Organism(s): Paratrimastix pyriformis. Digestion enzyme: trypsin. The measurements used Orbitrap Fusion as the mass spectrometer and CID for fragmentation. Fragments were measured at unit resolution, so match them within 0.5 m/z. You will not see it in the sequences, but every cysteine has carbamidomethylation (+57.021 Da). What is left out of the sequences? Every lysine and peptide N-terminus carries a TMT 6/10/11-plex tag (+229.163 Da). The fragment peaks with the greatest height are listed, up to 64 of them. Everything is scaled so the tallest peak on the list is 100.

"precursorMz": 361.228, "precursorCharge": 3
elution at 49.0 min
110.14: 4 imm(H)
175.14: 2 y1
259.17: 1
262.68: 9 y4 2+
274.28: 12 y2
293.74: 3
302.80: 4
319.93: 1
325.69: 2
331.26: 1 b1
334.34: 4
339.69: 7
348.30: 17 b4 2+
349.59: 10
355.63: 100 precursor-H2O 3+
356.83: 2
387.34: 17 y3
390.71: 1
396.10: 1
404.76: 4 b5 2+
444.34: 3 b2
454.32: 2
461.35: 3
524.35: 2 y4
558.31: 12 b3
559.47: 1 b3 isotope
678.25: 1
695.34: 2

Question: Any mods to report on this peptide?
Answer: No, there is none to report.

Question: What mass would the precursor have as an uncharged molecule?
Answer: That works out to 1080.662 Da: (m/z − 1.00728) × 3.

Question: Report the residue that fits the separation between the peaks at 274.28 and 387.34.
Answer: Gap: 113.06 | Match: leucine or isoleucine (L/I) | Residue mass: 113.08

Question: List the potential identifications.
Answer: TLNHLVR
Estimated confidence: 99%

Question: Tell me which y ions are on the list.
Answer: y1, y2, y3 and y4.

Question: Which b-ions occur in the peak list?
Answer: b1, b2, b3, b4 and b5.

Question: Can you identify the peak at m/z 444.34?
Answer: m/z 444.34 is labelled b2, which refers to the first 2 residues (TL), charge 1+.